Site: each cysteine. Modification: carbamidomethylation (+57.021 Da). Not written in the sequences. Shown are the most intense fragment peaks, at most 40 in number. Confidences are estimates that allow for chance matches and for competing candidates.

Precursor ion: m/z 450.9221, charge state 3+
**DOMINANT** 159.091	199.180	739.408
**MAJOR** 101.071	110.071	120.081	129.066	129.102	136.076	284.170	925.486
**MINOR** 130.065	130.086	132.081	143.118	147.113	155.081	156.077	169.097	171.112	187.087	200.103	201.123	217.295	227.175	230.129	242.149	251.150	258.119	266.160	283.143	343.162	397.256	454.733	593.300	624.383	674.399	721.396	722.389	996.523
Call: IIGAAWN[Deamidated]NLLHK - 0.95
Formula: C63H99N17O16
Precursor mass error: -0.8 ppm
Share of listed intensity explained: 74%
Cleavages seen: 8 of 11
From protein: Penicillin-binding protein PBP1A (pbp1a, A0AAX1K0V0)
Neutral mass: 1349.744 Da
What each peak is: {"int. GA-CO": 101.071, "imm H": 110.071, "int. GA": 129.066, "y1-H2O": 129.102, "y1-NH3": 130.086, "int. IG-CO": 143.118, "y1": 147.113, "imm W": 159.091, "int. IG": 171.112, "a2": 199.180, "int. GAA": 200.103, "b2": 227.175, "int. IGA": 242.149, "int. LH": 251.150, "y2-H2O": 266.160, "y2": 284.170, "int. N[Deamidated]NL": 343.162, "y3": 397.256, "y7-NH3 2+": 454.733, "y5": 624.383, "y6": 739.408, "y7": 925.486, "y8": 996.523}

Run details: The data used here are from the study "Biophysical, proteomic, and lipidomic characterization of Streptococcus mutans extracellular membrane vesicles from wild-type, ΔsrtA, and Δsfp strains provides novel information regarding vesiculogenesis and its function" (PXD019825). The sample derives from Streptococcus mutans serotype C. The sample: material: cytoplasmic membrane; medium: Terleckyj defined medium; genotype: wild type. Digestion was done with trypsin. The instrument used was Q Exactive HF.